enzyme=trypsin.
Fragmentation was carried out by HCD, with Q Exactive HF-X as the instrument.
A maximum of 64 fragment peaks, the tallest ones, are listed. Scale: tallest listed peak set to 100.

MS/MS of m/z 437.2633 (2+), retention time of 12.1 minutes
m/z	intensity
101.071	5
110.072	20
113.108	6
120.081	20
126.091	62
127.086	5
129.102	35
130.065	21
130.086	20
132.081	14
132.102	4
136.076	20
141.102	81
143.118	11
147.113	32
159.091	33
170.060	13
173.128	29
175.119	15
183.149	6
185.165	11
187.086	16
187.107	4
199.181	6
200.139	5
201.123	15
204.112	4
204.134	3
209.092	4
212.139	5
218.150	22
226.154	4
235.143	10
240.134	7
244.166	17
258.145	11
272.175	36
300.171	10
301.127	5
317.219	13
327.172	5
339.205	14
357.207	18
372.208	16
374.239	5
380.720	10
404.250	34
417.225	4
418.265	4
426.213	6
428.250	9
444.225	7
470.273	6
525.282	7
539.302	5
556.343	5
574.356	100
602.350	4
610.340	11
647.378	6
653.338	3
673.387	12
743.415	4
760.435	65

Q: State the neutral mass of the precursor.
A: 872.512 Da, calculated as (m/z − 1.00728) × 2.

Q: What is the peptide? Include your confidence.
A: LWK(+42.01)SVAK
Conf.: near certain, 99%

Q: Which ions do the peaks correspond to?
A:
147.113 y1
218.150 y2
317.219 y3
404.250 y4
574.356 y5
760.435 y6
380.720 y6^2
300.171 b2
470.273 b3
129.102 y1-H2O
130.086 y1-NH3
200.139 y2-H2O
201.123 y2-NH3
556.343 y5-H2O
743.415 y6-NH3
372.208 y6-NH3^2
539.302 b4-H2O
272.175 a2
187.107 int. SV
240.134 int. K(+42.01)S-H2O
258.145 int. K(+42.01)S
426.213 int. WK(+42.01)S-H2O
428.250 int. K(+42.01)SVA
444.225 int. WK(+42.01)S
126.091 imm. K(ac)-NH3
143.118 imm. K(ac)
159.091 imm. W